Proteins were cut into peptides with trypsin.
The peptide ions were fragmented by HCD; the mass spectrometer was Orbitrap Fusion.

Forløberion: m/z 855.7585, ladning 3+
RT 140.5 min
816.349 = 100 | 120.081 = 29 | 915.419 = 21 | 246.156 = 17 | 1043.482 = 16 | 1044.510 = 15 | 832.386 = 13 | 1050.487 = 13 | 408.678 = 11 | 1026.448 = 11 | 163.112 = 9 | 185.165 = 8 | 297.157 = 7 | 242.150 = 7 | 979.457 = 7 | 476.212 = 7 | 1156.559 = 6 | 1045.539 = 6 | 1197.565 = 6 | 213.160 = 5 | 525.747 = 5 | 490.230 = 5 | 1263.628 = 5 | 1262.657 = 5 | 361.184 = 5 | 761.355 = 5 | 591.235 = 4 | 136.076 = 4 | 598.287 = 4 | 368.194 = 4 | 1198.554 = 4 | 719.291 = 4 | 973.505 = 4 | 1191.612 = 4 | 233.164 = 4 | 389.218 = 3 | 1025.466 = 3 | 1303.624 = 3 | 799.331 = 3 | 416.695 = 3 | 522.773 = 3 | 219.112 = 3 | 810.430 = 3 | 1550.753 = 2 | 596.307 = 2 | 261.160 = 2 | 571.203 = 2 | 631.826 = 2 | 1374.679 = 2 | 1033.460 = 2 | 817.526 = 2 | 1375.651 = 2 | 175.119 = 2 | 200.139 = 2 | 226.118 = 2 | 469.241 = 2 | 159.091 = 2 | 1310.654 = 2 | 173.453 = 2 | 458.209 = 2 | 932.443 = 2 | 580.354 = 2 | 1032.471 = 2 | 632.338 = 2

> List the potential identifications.
VLPAQATEYAFAFIQVPQDDDAR (0.99)

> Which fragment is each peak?
immonium F = 120.081, immonium Y = 136.076, y1 = 175.119, a2 = 185.165, b2 = 213.160, int AF = 219.112, int PQ = 226.118, int FI-CO = 233.164, int IQ = 242.150, y2 = 246.156, int FI = 261.160, int PAQ = 297.157, y3 = 361.184, int PAQA = 368.194, int FIQ = 389.218, y7 2+ = 408.678, y8 2+ = 458.209, int PAQAT = 469.241, y4 = 476.212, int PQDDD = 571.203, b6 = 580.354, y5 = 591.235, int PAQATE = 598.287, y6 = 719.291, y13 2+ = 761.355, y7-NH3 = 799.331, b8 = 810.430, y7 = 816.349, y8 = 915.419, b9 = 973.505, y9-H2O = 1025.466, y9-NH3 = 1026.448, y9 = 1043.482, y10 = 1156.559, b11 = 1191.612, b12 = 1262.657, y11 = 1303.624, y12 = 1374.679

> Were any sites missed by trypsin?
Zero missed sites.

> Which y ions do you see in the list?
y1, y2, y3, y4, y5, y6, y7, y8, y9, y10, y11, y12 and y13.

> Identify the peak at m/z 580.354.
At m/z 580.354: b6, corresponding to the first 6 residues (VLPAQA), charge 1+.

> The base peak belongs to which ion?
That peak, m/z 816.349, is y7: the last 7 residues (PQDDDAR), charge 1+.